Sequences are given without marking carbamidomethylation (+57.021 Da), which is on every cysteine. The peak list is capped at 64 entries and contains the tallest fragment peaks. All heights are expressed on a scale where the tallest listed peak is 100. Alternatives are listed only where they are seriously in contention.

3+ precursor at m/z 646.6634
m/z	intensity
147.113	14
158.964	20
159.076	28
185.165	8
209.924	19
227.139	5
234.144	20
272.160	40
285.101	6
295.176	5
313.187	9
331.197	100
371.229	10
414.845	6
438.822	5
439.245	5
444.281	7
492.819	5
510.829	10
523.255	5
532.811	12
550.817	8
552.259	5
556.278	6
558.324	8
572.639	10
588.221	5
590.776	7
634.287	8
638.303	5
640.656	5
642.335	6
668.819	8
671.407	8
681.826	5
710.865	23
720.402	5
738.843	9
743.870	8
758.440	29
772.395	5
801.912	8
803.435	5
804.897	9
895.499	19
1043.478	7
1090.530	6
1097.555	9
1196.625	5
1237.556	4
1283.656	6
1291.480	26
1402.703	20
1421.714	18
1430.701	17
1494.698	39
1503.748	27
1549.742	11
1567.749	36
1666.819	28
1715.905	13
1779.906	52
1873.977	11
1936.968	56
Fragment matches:
147.113 y1 +K
234.144 y2 +S
331.197 y3 +P
444.281 y4 +I
558.324 y5 +N
671.407 y6 +L
758.440 y7 +S
895.499 y8 +H
1097.555 y10 +SD
1196.625 y11 +V
1283.656 y12 +S
642.335 y12^2+
710.865 y13^2+ +H
1567.749 y14 +M[Oxidation]
1666.819 y15 +V
556.278 y15^3+
1779.906 y16 +L
159.076 b2 +SA
272.160 b3 +L
371.229 b4 +V
1043.478 b10
590.776 b11^2+ +H
634.287 b12^2+ +S
1494.698 b14 +LN
313.187 y3-18
439.245 y8-18^2+
1402.703 y13-18
1503.748 y14-64
1549.742 y14-18
1715.905 y16-64
681.826 b13-18^2+
1430.701 b14-64
738.843 b14-18^2+
640.656 p-18^3+
285.101 internal-M[Oxidation]H
Call: SALVM[Oxidation]HSVSDHSLNIPSK
Reliability: confident
Theoretical neutral mass: 1936.9677 Da
Error: +0.4 ppm
Cleavages seen: 15 of 17
Neutral mass: 1936.968 Da
Order not shown by the fragments: S1-A2, S9-D10

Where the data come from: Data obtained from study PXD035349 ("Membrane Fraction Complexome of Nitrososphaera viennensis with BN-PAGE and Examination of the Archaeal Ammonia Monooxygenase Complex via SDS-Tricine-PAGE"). The analysed material came from Nitrososphaera viennensis EN76. Conditions of this sample: strain: EN76; material: membrane fraction; medium: freshwater medium with ammonium chloride and pyruvate; setting: continuous bioreactor culture; extract: n-dodecyl-beta-D-maltoside solubilised membrane proteins, gel bands. For digestion, trypsin was used. The mass spectrometer was Q Exactive HF. Fragment m/z values are singly charged equivalents where a charge could be assigned, and as recorded otherwise.